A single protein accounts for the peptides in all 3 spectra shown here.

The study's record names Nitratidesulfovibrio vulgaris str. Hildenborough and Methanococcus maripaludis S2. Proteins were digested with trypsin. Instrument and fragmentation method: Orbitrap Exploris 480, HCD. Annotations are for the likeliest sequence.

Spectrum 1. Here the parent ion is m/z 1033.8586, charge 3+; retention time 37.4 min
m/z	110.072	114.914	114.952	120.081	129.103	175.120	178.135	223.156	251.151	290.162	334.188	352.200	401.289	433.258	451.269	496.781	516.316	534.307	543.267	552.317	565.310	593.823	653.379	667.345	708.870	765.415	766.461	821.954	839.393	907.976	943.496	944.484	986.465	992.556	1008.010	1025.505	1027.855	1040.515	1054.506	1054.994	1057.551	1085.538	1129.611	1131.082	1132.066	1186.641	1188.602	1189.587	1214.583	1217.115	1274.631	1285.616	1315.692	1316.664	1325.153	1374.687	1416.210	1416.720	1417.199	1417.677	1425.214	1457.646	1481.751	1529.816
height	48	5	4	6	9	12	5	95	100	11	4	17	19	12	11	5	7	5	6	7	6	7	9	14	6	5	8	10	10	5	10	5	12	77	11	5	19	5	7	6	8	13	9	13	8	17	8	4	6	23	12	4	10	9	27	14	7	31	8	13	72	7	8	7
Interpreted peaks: {"imm(H)": 110.07, "imm(F)": 120.08, "y1": 175.12, "a2": 223.16, "b2": 251.15, "b3-H2O": 334.19, "b3": 352.20, "y3": 401.29, "b4-H2O": 433.26, "b4": 451.27, "y8^2": 496.78, "y4": 516.32, "b5-H2O": 534.31, "b10^2": 543.27, "b5": 552.32, "y9^2": 565.31, "y10^2": 593.82, "y5": 653.38, "b6": 667.35, "y12^2": 708.87, "y13^2": 765.42, "y6": 766.46, "y14^2": 821.95, "b8": 839.39, "y16^2": 907.98, "y17^2": 943.50, "b9": 986.47, "y8": 992.56, "y18^2": 1008.01, "parent-H2O^3": 1027.86, "b20^2": 1054.51, "y19^2": 1057.55, "b10": 1085.54, "y9": 1129.61, "y20^2": 1131.08, "y10": 1186.64, "y21^2": 1188.60, "b11": 1214.58, "y22^2": 1217.12, "y23^2": 1274.63, "b12": 1285.62, "y11": 1315.69, "y24^2": 1325.15, "y25^2": 1374.69, "y26-H2O^2": 1416.21, "y12": 1416.72, "y26^2": 1425.21, "b14": 1457.65, "y27^2": 1481.75, "y13": 1529.82}
Candidates, best first:
1. HITVTDGDFVEAGDLLTEGHPELHDILR (prob. 0.99)

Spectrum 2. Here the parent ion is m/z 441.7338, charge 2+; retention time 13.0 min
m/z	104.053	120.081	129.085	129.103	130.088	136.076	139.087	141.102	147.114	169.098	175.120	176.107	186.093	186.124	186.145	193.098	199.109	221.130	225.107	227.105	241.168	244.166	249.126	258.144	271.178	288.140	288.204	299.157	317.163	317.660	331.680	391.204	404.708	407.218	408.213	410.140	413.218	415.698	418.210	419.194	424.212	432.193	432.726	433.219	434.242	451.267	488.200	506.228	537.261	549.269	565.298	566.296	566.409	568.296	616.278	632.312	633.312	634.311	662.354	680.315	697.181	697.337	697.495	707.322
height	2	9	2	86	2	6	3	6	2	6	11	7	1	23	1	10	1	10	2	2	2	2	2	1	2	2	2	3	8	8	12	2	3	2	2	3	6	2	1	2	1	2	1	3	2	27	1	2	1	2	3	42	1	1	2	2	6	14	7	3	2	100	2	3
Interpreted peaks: {"imm(M)": 104.05, "imm(Y)": 136.08, "b2-NH3": 169.10, "y1": 175.12, "b2": 186.12, "y2-NH3": 271.18, "y2": 288.20, "b3-H2O": 299.16, "b3": 317.16, "y6-NH3^2": 404.71, "MDY internal": 410.14, "y6^2": 413.22, "b4": 432.19, "parent-H2O^2": 432.73, "parent-NH3^2": 433.22, "y3-NH3": 434.24, "y3": 451.27, "y4-NH3": 549.27, "y4": 566.30, "y5-NH3": 680.32, "y5": 697.34}
Candidates, best first:
1. GKMDYLR (prob. 0.99)

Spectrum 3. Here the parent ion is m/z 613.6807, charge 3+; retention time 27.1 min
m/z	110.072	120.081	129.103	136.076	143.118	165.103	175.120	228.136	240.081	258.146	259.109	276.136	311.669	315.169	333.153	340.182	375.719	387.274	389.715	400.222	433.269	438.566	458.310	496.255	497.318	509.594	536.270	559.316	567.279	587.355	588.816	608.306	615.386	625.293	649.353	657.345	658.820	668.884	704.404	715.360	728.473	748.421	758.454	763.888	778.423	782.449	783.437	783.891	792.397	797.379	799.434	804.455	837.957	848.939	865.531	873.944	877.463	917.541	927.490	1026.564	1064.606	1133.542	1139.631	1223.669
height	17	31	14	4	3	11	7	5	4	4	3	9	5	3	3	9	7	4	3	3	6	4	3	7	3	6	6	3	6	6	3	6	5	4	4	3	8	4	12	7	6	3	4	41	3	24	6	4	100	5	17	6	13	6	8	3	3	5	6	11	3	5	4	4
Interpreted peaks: {"imm(H)": 110.07, "imm(F)": 120.08, "y1": 175.12, "GVA internal": 228.14, "b2-NH3": 259.11, "b2": 276.14, "b3": 333.15, "y3": 387.27, "y7^2": 433.27, "y8^2": 497.32, "y5": 615.39, "y11^2": 668.88, "y12^2": 704.40, "y6": 728.47, "y14^2": 782.45, "y15-NH3^2": 837.96, "y7": 865.53, "y10": 1223.67}
Candidates, best first:
1. FQGVAIDDKHIEVIVR (prob. 0.99)
Likely co-fragmented peptide: DKAVAHGVPMGLHIVQPDEALVR (4+, m/z 613.84): b3 315.17, y4 458.31, y5 587.36, b8 778.42, y7 799.43, y8 927.49, y9 1026.56

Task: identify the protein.
DNA-directed RNA polymerase subunit beta' (rpoC, Q727C6, Nitratidesulfovibrio vulgaris).

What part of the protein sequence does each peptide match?
HITVTDGDFVEAGDLLTEGHPELHDILR (1183-1210), FQGVAIDDKHIEVIVR (1231-1246), GKMDYLR (1327-1333).

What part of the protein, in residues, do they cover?
Residue count: 51 covered of 1385 total (4%).